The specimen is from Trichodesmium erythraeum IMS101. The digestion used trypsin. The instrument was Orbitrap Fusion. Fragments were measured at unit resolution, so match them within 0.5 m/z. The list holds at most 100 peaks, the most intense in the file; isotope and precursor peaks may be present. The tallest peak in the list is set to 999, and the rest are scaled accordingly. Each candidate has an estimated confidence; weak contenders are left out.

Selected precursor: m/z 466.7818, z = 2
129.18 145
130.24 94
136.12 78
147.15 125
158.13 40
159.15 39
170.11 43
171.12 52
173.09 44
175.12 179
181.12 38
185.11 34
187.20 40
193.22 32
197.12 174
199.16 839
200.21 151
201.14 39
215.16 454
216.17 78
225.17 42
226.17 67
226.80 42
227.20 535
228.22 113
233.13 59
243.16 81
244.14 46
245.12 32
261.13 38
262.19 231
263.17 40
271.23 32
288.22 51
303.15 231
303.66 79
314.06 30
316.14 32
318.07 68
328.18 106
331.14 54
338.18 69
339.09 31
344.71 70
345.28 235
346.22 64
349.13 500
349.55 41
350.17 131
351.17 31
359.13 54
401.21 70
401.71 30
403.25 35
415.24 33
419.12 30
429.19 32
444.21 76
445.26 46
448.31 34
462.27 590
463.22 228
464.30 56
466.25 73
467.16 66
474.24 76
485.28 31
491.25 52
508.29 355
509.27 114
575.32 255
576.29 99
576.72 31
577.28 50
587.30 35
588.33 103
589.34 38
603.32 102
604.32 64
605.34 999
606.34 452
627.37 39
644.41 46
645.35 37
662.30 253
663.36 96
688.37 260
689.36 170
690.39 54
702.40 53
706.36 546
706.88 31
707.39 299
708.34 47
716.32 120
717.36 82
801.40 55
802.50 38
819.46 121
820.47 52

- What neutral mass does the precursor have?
  Subtract 1.00728 from the m/z and multiply the result by 2: 931.549 Da.

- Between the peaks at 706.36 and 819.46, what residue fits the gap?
  The gap amounts to 113.10; the matching residue is leucine or isoleucine (L/I) at residue mass 113.08.

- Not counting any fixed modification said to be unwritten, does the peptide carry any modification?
  Modifications to report: none.

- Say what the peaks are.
  * 175.12 = y1
* 288.22 = y2
* 345.28 = y3
* 508.29 = y4
* 605.34 = y5
* 303.15 = y5^2
* 706.36 = y6
* 819.46 = y7
* 227.20 = b2
* 328.18 = b3
* 588.33 = b5
* 158.13 = y1-17
* 491.25 = y4-17
* 688.37 = y6-18
* 627.37 = b6-18
* 199.16 = a2
* 136.12 = immonium Y
* 509.27 = y4 M+1
* 589.34 = b5 M+1
* 606.34 = y5 M+1
* 820.47 = y7 M+1

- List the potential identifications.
  1. LLTPYGLR - very strong

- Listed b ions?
  b2, b3 and b5.

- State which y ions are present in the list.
  y1, y2, y3, y4, y5, y6 and y7.

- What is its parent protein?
  Glycogen debranching enzyme, putative (Tery_2589, Q111N8), residues 599 to 606.